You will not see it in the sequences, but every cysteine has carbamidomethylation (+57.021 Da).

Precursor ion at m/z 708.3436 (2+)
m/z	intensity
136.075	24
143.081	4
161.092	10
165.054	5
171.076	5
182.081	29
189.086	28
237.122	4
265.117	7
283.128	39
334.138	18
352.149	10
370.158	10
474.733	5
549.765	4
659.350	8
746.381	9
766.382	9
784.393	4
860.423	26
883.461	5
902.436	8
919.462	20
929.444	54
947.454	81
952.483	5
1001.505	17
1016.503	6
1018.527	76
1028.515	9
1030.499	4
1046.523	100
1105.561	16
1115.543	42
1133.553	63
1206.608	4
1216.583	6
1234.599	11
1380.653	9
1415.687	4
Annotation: 182.08 y1, 283.13 y2, 370.16 y3, 659.35 b5, 746.38 b6, 860.42 b7, 947.45 b8, 1046.52 b9, 1133.55 b10, 1234.60 b11, 265.12 y2-H2O, 352.15 y3-H2O, 929.44 b8-H2O, 1028.52 b9-H2O, 1115.54 b10-H2O, 1216.58 b11-H2O, 919.46 a8, 1018.53 a9, 1105.56 a10, 1206.61 a11, 161.09 int. ST-CO, 171.08 int. ST-H2O, 189.09 int. ST, 136.08 Imm-Y
Candidate: YPRELSNSVSTY (99%)
Explained intensity: 86%
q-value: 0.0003
Protein match: Regulation of nuclear pre-mRNA domain-containing protein 2 (RPRD2, Q5VT52)
Protein positions: 778-789
Measured neutral mass: 1414.673 Da

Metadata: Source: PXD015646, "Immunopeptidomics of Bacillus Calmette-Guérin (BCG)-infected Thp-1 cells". Conditions of this sample: organism: Homo sapiens infected with Mycobacterium bovis BCG; strain: THP-1; material: macrophage-like cells (PMA-differentiated); treatment: infection with BCG-GFP; extract: HLA class I-bound peptides (W6/32 immunoprecipitation); fraction: pooled odd HPLC fractions. Protease treatment was omitted before the peptides were measured. Instrument for these spectra: Orbitrap Fusion Lumos.